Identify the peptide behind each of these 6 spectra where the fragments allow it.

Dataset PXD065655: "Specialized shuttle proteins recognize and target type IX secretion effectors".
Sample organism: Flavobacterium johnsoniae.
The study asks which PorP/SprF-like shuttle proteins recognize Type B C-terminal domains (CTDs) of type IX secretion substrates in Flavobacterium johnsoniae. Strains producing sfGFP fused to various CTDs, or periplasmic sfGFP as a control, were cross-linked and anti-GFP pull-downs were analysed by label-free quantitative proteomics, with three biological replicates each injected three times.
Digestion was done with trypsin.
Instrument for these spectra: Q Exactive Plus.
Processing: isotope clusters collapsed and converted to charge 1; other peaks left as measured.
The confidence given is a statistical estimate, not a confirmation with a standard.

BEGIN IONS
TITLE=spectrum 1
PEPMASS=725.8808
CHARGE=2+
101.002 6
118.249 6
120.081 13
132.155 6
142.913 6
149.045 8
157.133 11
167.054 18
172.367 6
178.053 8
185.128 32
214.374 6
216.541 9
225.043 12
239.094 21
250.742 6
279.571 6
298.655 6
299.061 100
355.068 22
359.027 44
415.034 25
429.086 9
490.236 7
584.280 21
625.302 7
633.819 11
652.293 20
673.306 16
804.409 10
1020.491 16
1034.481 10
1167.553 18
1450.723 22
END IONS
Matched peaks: y7 804.41, y9 +SE 1020.49, y10 +F 1167.55, y10++ 584.28, y11++ +V 633.82, b2 +IA 185.13, y11-NH3++ 625.30, a2 157.13, immonium F 120.08
Peptide: IAVFSENAD(cam)TAKK
Certainty: speculative, 30%
Runners-up: IAVFSENADTAK(cam)K, speculative, 5%; none of these, fair, 65%
The fragments leave the site open.
Measured neutral mass: 1449.747 Da

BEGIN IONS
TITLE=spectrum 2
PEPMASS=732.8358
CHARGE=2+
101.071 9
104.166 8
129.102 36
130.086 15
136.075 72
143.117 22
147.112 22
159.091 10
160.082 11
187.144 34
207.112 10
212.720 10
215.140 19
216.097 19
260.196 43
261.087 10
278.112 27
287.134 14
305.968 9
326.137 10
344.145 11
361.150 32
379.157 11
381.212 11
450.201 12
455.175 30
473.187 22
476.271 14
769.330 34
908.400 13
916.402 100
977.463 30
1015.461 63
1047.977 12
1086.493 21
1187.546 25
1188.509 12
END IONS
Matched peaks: y1 +K 147.11, y3 +YA 381.21, y6 +SD(cam)E 769.33, y7 +F 916.40, y8 +V 1015.46, y9 +A 1086.49, y10 +T 1187.55, b2 +YN 278.11, b3 +T 379.16, b4 +A 450.20, y1-H2O 129.10, y1-NH3 130.09, b2-NH3 261.09, b3-H2O 361.15, int NT 216.10, int NTA 287.13, immonium Y 136.08
Peptide: YNTAVFSD(cam)EYAK
Certainty: speculative, 35%
Runners-up: YNTAVFSDE(cam)YAK, speculative, 35%; none of these, speculative, 30%
The fragments leave the site open.
Measured neutral mass: 1463.657 Da

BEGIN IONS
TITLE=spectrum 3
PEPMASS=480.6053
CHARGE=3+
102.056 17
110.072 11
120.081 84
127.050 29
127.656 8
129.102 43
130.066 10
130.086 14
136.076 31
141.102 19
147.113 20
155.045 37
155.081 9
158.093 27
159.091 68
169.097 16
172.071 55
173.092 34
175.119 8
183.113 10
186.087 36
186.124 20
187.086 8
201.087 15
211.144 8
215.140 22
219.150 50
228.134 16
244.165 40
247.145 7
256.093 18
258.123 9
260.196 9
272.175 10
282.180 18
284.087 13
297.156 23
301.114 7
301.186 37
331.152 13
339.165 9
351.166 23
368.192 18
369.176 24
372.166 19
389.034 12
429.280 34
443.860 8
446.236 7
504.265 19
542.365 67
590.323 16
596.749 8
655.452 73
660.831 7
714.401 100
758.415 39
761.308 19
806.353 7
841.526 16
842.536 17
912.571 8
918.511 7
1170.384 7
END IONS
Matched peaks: y1 +K 147.11, y2 +P 244.17, y3 +K(cam) 429.28, y4 +L 542.37, y5 +I 655.45, y6 +W 841.53, y7 +A 912.57, b2 +GN 172.07, b3 +E 301.11, y1-H2O 129.10, y1-NH3 130.09, b2-NH3 155.05, b3-NH3 284.09, int NAW 372.17, immonium E 102.06, immonium W 159.09, y6 isotope 842.54
Peptide: GNELNAWILK(cam)PK
Certainty: fair, 75%
Runners-up: none of these, speculative, 25%
Measured neutral mass: 1438.794 Da

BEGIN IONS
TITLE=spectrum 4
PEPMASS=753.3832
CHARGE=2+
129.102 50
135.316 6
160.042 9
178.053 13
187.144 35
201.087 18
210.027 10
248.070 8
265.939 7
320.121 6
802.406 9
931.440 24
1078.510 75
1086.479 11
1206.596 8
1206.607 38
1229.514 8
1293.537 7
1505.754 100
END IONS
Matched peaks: y7 802.41, y8 +E 931.44, y9 +F 1078.51, y10 +K 1206.61, b2 +AE 201.09, prec 1505.75
Peptide: AEVKFEGDT(fo)LVNR
Certainty: speculative, 35%
Runners-up: none of these, fair, 65%
Measured neutral mass: 1504.752 Da

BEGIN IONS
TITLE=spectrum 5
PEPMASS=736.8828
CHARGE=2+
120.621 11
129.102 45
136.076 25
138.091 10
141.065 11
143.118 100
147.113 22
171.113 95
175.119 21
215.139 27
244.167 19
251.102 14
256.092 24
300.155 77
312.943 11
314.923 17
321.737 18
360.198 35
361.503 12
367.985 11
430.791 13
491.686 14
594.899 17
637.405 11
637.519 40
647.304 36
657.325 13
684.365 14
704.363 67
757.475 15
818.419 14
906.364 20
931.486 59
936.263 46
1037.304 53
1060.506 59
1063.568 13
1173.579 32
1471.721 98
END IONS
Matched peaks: y1 +K 147.11, y6 704.36, y8 +NI 931.49, b2 +GI 171.11, b3 +E 300.16, y1-H2O 129.10, a2 143.12
Peptide: GIELENIDAAD(cam)KK
Certainty: speculative, 35%
Runners-up: GIELENID(cam)AADKK, speculative, 30%; GIELENIDAADK(cam)K, speculative, 5%; none of these, speculative, 30%
The fragments leave the site open.
Measured neutral mass: 1471.751 Da

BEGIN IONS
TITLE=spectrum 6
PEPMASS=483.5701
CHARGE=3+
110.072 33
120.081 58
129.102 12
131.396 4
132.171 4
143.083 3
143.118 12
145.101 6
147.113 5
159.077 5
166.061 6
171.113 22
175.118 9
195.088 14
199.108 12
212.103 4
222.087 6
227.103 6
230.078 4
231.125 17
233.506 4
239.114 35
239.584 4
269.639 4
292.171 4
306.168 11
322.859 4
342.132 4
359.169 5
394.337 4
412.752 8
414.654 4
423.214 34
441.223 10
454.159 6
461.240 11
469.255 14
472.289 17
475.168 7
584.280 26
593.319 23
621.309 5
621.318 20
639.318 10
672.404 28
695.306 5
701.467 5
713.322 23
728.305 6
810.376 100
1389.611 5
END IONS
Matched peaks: y1 +R 175.12, y3 +FF 469.26, y4 +D 584.28, y5 +E 713.32, y6 +P 810.38, b3 +(fo)-FKH 441.22, b4++ +P 269.64, b5 +T 639.32, y5-H2O 695.31, b3-H2O 423.21, b5-H2O 621.32, int PT-CO 171.11, int PT 199.11, int PE 227.10, immonium H 110.07, immonium F 120.08
Peptide: (fo)-FKHPTPEDFFR
Certainty: fair, 70%
Runners-up: FK(fo)HPTPEDFFR, speculative, 10%; none of these, speculative, 20%
The fragments leave the site open.
Measured neutral mass: 1447.688 Da